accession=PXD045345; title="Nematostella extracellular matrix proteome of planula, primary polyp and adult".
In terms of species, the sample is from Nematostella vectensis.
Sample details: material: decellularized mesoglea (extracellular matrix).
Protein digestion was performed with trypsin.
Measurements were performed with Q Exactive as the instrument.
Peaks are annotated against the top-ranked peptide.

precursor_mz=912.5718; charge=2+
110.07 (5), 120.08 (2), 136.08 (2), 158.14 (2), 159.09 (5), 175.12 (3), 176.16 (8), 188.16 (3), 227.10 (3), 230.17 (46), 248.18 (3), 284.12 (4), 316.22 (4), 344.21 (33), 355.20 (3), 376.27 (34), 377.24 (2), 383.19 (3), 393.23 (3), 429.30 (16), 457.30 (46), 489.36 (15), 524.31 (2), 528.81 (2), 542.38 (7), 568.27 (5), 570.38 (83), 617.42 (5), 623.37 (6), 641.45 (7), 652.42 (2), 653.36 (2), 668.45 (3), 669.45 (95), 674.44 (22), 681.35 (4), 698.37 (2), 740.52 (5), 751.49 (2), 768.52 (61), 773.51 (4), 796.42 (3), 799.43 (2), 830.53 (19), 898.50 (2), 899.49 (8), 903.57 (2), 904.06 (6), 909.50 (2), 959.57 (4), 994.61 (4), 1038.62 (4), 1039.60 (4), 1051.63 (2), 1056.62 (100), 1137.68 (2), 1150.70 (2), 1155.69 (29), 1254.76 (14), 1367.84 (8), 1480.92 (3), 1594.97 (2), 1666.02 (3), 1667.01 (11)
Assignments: 376.27 (y1 +K(tmt)); 489.36 (y2 +I); 617.42 (y3 +Q); 674.44 (y4 +G); 773.51 (y5 +V); 830.53 (y6 +G); 959.57 (y7 +E); 1056.62 (y8 +P); 528.81 (y8++); 1155.69 (y9 +V); 1254.76 (y10 +V); 1367.84 (y11 +L); 1480.92 (y12 +L); 344.21 (b1 +(tmt)-N); 457.30 (b2 +L); 570.38 (b3 +L); 669.45 (b4 +V); 768.52 (b5 +V); 994.61 (b7 +PE); 1051.63 (b8 +G); 1150.70 (b9 +V); 1038.62 (y8-H2O); 1039.60 (y8-NH3); 1137.68 (y9-H2O); 652.42 (b4-NH3); 751.49 (b5-NH3); 316.22 (a1); 429.30 (a2); 542.38 (a3); 641.45 (a4); 740.52 (a5); 903.57 (precursor-H2O++); 904.06 (precursor-NH3++); 227.10 (internal PE); 284.12 (internal PEG); 383.19 (internal VPEG); 568.27 (internal PEGVGQ); 230.17 (tag ion)
Proposed peptide: (tmt)-NLLVVPEGVGQIK(tmt), probability 99%
Modified residues: a TMT 6/10/11-plex tag on the N-terminus and a TMT 6/10/11-plex tag on K13 | Formula: C78[13C]8H148N18[15N]2O22 | Calculated mass: 1823.1286 Da | Error: +0.2 ppm | Cleavages seen: 12 of 12 | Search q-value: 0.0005 | Protein match: Complement component C3 (NvC3-1, B9X080) | Organism: Nematostella vectensis | Residues whose order the peaks leave open: none